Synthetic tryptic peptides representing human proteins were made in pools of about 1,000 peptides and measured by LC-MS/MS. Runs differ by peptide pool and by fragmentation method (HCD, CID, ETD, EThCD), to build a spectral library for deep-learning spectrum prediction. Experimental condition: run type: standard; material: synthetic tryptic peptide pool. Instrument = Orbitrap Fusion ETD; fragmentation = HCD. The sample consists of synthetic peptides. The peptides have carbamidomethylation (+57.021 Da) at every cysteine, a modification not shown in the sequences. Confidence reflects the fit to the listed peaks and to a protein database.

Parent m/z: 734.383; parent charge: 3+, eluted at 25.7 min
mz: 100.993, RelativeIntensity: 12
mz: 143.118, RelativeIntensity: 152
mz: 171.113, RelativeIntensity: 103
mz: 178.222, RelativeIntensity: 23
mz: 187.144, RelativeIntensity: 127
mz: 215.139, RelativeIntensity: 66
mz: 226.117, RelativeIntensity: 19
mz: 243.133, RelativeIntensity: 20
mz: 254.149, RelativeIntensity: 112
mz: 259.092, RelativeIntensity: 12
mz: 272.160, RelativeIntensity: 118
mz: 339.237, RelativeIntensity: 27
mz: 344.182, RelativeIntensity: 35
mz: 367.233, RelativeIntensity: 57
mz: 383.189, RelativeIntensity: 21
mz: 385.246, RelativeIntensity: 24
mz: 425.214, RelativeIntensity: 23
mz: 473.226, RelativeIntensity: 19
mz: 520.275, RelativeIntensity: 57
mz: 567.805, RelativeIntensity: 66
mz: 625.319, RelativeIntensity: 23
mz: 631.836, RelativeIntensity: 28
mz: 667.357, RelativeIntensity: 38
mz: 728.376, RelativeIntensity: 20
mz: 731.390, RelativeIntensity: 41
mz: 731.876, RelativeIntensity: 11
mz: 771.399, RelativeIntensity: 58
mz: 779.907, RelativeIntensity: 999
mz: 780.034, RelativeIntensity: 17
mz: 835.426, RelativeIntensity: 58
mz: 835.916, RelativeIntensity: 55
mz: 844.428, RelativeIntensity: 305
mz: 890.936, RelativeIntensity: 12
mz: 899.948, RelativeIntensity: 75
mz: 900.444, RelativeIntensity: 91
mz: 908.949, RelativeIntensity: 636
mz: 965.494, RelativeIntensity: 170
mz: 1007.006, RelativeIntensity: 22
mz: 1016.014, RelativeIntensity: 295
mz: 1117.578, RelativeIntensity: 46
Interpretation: AVTIEEPQAQPQVSQTRYR
How sure: high
Next best: n/a
Mods: none
Theoretical neutral mass: 2200.1236 Da
Matched intensity: 96%
Measured neutral mass: 2200.127 Da
Annotated peaks:
m/z 143.118: a2
m/z 171.113: b2
m/z 187.144: int. TI-CO
m/z 215.139: int. TI
m/z 226.117: int. PQ
m/z 243.133: int. IE
m/z 254.149: b3-H2O
m/z 259.092: int. EE
m/z 272.160: b3
m/z 344.182: int. TIE
m/z 367.233: b4-H2O
m/z 385.246: b4
m/z 425.214: int. PQAQ
m/z 473.226: int. TIEE
m/z 567.805: y9²⁺
m/z 625.319: b6-H2O
m/z 631.836: y10²⁺
m/z 667.357: y11²⁺
m/z 728.376: parent-H2O³⁺
m/z 731.390: y12²⁺
m/z 771.399: y13-NH3²⁺
m/z 779.907: y13²⁺
m/z 835.426: y14-H2O²⁺
m/z 835.916: y14-NH3²⁺
m/z 844.428: y14²⁺
m/z 899.948: y15-H2O²⁺
m/z 900.444: y15-NH3²⁺
m/z 908.949: y15²⁺
m/z 965.494: y16²⁺
m/z 1007.006: y17-H2O²⁺
m/z 1016.014: y17²⁺
m/z 1117.578: y9-NH3